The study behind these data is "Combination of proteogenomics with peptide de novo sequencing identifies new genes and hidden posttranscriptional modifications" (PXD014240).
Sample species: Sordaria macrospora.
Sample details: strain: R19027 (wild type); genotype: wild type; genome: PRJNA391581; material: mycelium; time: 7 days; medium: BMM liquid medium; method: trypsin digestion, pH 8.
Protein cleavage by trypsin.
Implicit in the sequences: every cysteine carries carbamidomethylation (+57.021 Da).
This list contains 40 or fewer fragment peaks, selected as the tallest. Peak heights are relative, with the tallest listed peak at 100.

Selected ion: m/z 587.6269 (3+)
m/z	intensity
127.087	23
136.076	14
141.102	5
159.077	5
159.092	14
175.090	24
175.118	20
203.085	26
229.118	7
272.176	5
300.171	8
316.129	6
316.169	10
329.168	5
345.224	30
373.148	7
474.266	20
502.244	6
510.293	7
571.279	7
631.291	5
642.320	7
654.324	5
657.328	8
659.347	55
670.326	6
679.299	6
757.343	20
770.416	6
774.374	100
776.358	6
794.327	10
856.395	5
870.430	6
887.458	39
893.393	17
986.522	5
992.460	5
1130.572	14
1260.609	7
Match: AMIWEGSVLDANEGIR [99%]
PTMs: none
Chemical formula: C76H121N21O25S
Calculated monoisotopic mass: 1759.8563 Da
Precursor mass error: +1.4 ppm
Share of listed intensity explained: 74%
Order not shown by the fragments: A1-M2, G6-S7, A11-N12, G14-I15
Explained peaks: 175.118 y1, 345.224 y3, 474.266 y4, 659.347 y6, 774.374 y7, 887.458 y8, 986.522 y9, 1130.572 y11, 203.085 b2, 316.169 b3, 502.244 b4, 631.291 b5, 571.279 y5-NH3, 642.320 y6-NH3, 870.430 y8-NH3, 856.395 b8-H2O, 175.090 a2, 229.118 int. LD, 272.176 int. IW-CO, 300.171 int. IW, 316.129 int. WE, 373.148 int. WEG, 159.092 immonium W